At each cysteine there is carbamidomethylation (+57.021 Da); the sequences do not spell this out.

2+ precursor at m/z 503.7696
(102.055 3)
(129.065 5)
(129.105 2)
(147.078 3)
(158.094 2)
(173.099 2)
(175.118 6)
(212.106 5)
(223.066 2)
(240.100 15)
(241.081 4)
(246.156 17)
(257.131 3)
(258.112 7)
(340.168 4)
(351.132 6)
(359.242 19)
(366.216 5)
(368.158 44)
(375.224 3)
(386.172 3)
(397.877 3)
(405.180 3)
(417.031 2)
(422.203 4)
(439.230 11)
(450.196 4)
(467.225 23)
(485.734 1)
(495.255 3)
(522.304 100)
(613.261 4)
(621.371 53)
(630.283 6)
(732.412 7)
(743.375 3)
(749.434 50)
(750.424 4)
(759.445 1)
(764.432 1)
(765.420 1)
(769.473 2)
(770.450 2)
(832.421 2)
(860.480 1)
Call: EQQVYLAR
How sure: 99%
Modified residues: none | Calculated monoisotopic mass: 1005.5243 Da | Precursor error: +0.3 ppm | Share of listed intensity explained: 82% | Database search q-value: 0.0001 | Neutral mass: 1005.525 Da | Order taken from the database: E1-Q2
Peaks accounted for: 175.118 y(1), 246.156 y(2), 359.242 y(3), 522.304 y(4), 621.371 y(5), 749.434 y(6), 375.224 y(6)^2+, 258.112 b(2), 386.172 b(3), 832.421 b(7), 158.094 y(1)-NH3, 732.412 y(6)-NH3, 240.100 b(2)-H2O, 241.081 b(2)-NH3, 368.158 b(3)-H2O, 467.225 b(4)-H2O, 630.283 b(5)-H2O, 743.375 b(6)-H2O, 102.055 a(1), 495.255 parent-NH3^2+

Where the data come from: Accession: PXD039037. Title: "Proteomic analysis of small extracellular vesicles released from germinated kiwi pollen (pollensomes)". The analysed material came from Actinidia chinensis. Conditions of this sample: material: extracellular vesicles from pollen; treatment: germinated pollen; medium: germination medium (10% sucrose, boric acid, calcium nitrate). Protein digestion was performed with trypsin. Data acquired on TripleTOF 6600.